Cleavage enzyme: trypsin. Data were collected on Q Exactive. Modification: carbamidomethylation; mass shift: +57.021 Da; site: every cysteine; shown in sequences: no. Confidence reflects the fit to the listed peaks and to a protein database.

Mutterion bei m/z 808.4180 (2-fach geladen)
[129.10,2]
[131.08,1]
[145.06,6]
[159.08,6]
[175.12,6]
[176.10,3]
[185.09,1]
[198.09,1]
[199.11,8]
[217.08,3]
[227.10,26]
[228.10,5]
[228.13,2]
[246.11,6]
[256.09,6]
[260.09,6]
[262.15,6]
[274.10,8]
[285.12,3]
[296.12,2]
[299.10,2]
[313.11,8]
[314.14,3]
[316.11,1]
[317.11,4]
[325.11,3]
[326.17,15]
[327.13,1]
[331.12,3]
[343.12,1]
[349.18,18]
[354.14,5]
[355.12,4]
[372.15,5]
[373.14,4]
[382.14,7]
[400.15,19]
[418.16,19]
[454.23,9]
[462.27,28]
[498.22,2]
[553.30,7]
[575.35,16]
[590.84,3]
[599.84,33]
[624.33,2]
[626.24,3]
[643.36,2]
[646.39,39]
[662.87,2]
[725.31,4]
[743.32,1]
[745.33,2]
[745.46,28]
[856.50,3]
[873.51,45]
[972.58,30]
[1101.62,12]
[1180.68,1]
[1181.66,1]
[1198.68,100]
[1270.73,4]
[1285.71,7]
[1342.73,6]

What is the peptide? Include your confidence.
{"GDTGSPEVQVAILSSR": "99%"}

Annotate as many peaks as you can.
131.08 → TG-CO internal
145.06 → a2
159.08 → TG internal
175.12 → y1
185.09 → SP internal
199.11 → PE-CO internal
217.08 → DT internal
227.10 → PE internal
228.13 → VQ internal
246.11 → a3
256.09 → b3-H2O
262.15 → y2
274.10 → b3
296.12 → SPE-H2O internal
313.11 → b4-H2O
314.14 → SPE internal
326.17 → PEV internal
331.12 → b4
349.18 → y3
400.15 → b5-H2O
418.16 → b5
462.27 → y4
553.30 → PEVQV internal
575.35 → y5
590.84 → y11-H2O++
599.84 → y11++
624.33 → PEVQVA internal
626.24 → b7-H2O
643.36 → y12++
646.39 → y6
662.87 → y13-H2O++
725.31 → b8-H2O
743.32 → b8
745.46 → y7
856.50 → y8-NH3
873.51 → y8
972.58 → y9
1101.62 → y10
1181.66 → y11-NH3
1198.68 → y11
1285.71 → y12
1342.73 → y13

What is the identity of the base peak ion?
The peak at m/z 1198.68 is y11: the last 11 residues (PEVQVAILSSR), charge 1+.